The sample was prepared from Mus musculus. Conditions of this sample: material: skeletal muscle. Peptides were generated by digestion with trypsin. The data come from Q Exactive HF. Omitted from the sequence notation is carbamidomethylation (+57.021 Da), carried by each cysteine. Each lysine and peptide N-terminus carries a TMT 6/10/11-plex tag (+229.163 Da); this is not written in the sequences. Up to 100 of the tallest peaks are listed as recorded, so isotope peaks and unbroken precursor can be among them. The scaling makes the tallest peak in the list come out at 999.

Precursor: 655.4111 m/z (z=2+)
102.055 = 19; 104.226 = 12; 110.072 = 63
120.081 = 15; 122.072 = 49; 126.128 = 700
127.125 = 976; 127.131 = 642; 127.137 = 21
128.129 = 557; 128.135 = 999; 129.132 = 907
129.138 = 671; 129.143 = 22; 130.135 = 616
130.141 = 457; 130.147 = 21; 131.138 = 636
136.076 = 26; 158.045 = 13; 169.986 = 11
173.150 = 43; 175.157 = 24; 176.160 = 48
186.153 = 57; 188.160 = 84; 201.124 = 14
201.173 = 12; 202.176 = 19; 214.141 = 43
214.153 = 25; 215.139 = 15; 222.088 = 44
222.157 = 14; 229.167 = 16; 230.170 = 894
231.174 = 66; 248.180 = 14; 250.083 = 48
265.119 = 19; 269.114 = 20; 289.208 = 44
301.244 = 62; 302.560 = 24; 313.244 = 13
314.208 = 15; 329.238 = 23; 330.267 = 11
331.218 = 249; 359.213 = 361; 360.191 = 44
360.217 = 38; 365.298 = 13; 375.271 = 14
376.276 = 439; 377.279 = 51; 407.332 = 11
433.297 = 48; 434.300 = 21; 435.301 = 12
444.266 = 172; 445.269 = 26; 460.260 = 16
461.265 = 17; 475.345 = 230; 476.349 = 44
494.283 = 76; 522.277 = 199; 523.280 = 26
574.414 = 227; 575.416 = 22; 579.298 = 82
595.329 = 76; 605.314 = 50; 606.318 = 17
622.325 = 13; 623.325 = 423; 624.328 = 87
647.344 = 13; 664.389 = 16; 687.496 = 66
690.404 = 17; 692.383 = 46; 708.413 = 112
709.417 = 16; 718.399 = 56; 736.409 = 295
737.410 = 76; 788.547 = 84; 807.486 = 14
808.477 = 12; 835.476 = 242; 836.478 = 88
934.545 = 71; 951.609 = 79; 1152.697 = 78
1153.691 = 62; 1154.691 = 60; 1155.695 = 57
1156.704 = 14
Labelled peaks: 102.055 imm E; 126.128 tag reporter; 127.125 tag reporter; 127.131 tag reporter; 127.137 tag reporter; 128.129 tag reporter; 128.135 tag reporter; 129.132 tag reporter; 129.138 tag reporter; 129.143 tag reporter; 130.135 tag reporter; 130.141 tag reporter; 130.147 tag reporter; 131.138 tag reporter; 136.076 imm Y; 215.139 TI internal; 230.170 whole tag; 231.174 whole tag isotope; 265.119 YT internal; 314.208 TIV internal; 331.218 a1; 359.213 b1; 360.217 b1 isotope; 376.276 y1; 377.279 y1 isotope; 475.345 y2; 476.349 y2 isotope; 494.283 a2; 522.277 b2; 523.280 b2 isotope; 574.414 y3; 575.416 y3 isotope; 595.329 a3; 605.314 b3-H2O; 606.318 b3-H2O isotope; 623.325 b3; 624.328 b3 isotope; 687.496 y4; 708.413 a4; 709.417 a4 isotope; 718.399 b4-H2O; 736.409 b4; 737.410 b4 isotope; 788.547 y5; 807.486 a5; 835.476 b5; 836.478 b5 isotope; 934.545 b6; 951.609 y6
Possible identities:
#1 EYTIVVK (50%)
#2 EYTLVVK (50%)
I/L variants: identical fragment masses.
Neutral mass: 1308.808 Da